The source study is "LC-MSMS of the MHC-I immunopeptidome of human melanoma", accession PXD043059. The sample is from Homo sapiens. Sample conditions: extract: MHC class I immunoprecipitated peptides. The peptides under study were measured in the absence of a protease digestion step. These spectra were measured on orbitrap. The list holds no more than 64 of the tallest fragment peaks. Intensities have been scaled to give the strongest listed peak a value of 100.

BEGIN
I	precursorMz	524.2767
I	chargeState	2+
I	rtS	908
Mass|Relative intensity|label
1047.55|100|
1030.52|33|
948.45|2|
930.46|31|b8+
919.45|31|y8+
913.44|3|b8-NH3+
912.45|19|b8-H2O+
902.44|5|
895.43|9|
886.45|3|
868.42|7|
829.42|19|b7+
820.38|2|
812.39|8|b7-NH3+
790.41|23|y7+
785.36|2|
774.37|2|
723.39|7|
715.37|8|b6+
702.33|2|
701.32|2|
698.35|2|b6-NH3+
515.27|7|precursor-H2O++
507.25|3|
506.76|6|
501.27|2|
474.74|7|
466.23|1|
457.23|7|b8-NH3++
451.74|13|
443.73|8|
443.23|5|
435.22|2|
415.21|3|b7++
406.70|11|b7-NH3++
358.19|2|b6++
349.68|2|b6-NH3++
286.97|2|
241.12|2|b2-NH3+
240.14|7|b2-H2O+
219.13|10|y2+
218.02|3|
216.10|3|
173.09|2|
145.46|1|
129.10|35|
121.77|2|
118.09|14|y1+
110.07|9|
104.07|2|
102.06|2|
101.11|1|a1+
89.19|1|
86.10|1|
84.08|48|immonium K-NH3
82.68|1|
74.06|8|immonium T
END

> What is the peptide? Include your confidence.
KEVRSDNTV
ID confidence: 0.98

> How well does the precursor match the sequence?
Calculated m/z 524.2751 implies an error of +3.1 ppm.